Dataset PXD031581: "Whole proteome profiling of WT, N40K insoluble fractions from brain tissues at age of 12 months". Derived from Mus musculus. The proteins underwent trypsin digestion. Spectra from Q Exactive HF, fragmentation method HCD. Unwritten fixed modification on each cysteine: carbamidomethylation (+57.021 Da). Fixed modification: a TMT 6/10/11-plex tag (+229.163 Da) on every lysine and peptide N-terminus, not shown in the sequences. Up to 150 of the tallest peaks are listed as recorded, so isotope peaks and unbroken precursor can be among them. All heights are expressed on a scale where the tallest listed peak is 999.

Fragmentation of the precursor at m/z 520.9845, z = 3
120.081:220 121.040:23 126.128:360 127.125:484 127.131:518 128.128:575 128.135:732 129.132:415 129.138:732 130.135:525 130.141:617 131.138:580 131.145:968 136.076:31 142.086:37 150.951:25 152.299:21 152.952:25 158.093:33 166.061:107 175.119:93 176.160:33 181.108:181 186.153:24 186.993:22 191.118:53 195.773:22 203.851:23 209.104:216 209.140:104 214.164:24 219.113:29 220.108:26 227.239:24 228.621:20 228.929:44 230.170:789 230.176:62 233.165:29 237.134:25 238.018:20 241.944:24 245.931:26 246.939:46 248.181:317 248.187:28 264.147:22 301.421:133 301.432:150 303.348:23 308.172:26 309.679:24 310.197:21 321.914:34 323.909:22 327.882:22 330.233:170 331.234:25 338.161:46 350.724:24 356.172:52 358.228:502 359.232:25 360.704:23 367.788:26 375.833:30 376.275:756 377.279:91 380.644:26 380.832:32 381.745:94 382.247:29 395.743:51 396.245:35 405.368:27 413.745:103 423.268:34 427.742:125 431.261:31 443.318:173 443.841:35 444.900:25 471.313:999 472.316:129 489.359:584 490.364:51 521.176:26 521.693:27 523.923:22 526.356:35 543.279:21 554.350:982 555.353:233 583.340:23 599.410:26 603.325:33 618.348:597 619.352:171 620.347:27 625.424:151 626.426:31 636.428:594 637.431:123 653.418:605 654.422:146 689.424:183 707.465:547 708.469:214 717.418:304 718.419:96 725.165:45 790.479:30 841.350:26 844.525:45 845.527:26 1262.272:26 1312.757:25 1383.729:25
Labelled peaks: 376.28: y1 | 489.36: y2 | 636.43: y3 | 707.47: y4 | 844.53: y5 | 358.23: b1 | 471.31: b2 | 618.35: b3 | 717.42: b4 | 427.74: b5(2+) | 554.35: b3-64 | 653.42: b4-64 | 790.48: b5-64 | 330.23: a1 | 443.32: a2 | 689.42: a4 | 181.11: internal HA-28 | 191.12: internal AF-28 | 209.10: internal HA | 209.14: internal VH-28 | 219.11: internal AF | 237.13: internal VH | 308.17: internal VHA | 356.17: internal HAF | 120.08: imm F | 230.17: tag ion | 126.13: reporter ion | 127.13: reporter ion | 127.13: reporter ion | 128.13: reporter ion | 128.14: reporter ion | 129.13: reporter ion | 129.14: reporter ion | 130.14: reporter ion | 130.14: reporter ion | 131.14: reporter ion | 131.15: reporter ion | 331.23: a1 13C | 359.23: b1 13C | 377.28: y1 13C | 472.32: b2 13C | 490.36: y2 13C | 555.35: b3-64 13C | 619.35: b3 13C | 637.43: y3 13C | 654.42: b4-64 13C | 708.47: y4 13C | 718.42: b4 13C | 845.53: y5 13C
Peptide matches: {"QLM(ox)VHAFIK": "high, 99%"}
Intensity explained: 85%
Species: Mus musculus
Order not shown by the fragments: none